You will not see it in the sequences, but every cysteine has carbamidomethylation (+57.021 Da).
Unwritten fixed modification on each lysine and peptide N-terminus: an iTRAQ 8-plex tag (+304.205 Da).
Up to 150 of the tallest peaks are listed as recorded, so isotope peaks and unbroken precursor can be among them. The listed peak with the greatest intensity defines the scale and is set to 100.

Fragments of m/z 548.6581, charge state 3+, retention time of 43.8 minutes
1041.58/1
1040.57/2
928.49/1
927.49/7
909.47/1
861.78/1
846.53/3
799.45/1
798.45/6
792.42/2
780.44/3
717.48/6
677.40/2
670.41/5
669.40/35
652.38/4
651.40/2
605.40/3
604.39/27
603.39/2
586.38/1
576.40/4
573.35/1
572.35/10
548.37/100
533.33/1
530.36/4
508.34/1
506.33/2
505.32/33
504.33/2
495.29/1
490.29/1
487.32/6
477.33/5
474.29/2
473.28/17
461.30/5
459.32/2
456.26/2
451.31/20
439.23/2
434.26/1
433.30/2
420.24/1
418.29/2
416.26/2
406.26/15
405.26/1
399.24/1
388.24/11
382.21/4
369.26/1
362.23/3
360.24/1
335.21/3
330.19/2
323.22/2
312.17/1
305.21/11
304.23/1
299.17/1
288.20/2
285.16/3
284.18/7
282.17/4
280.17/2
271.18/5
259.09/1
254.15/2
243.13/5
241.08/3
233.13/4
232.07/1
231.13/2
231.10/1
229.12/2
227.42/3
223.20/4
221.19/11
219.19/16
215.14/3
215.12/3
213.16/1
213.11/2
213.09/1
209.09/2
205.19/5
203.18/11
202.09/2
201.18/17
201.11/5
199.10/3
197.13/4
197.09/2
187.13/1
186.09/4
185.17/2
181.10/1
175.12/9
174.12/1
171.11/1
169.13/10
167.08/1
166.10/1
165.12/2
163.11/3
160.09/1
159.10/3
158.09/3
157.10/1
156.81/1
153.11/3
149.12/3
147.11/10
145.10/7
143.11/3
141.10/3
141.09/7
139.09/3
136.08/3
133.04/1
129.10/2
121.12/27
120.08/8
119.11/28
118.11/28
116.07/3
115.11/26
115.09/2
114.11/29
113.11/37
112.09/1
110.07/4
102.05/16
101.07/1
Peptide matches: {"TVVLEEPVGQLR": "confident, 99%"}
Modified residues: only the fixed ones | Chemical formula: C66[13C]7H126N19[15N]O22 | Monoisotopic mass: 1642.9561 Da | Precursor mass error: -2.2 ppm | Matched intensity: 56% | Cleavages seen: 11 of 11 | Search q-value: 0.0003 | Precursor neutral mass: 1642.952 Da | Order taken from the database: none
What each peak is:
imm Q: 101.07
imm E: 102.05
imm R-NH3: 112.09
reporter: 113.11
reporter: 114.11
reporter: 115.11
reporter: 118.11
reporter: 119.11
reporter: 121.12
int VG-CO: 129.10
int VG: 157.10
y1-NH3+: 158.09
int PV-CO: 169.13
y1+: 175.12
int VL-CO: 185.17
int GQ: 186.09
int PV: 197.13
int VL: 213.16
int LE-CO: 215.14
int EE-CO: 231.10
int EE-H2O: 241.08
int LE: 243.13
int PVG: 254.15
int EE: 259.09
y2-NH3+: 271.18
int VGQ: 285.16
y2+: 288.20
int GQL: 299.17
y6++: 335.21
int PVGQ: 382.21
y3-NH3+: 399.24
b1+: 406.26
y3+: 416.26
y4-NH3+: 456.26
y4+: 473.28
y4+ isotope: 474.29
a2+: 477.33
b2-H2O+: 487.32
int PVGQL: 495.29
b2+: 505.32
b2+ isotope: 506.33
y5+: 572.35
y5+ isotope: 573.35
a3+: 576.40
b3-H2O+: 586.38
b3+: 604.39
b3+ isotope: 605.40
y6-NH3+: 652.38
y6+: 669.40
y6+ isotope: 670.41
b4+: 717.48
y7-H2O+: 780.44
y7+: 798.45
y7+ isotope: 799.45
b5+: 846.53
y8-H2O+: 909.47
y8+: 927.49
y9+: 1040.57
y9+ isotope: 1041.58

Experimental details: Species sampled: Capra hircus. Recorded for this sample: strain: Anhui white goat; material: ovary; itraq mix: prepubertal and pubertal ovaries. Cleaved with trypsin. Measurements were performed with Q Exactive HF as the instrument.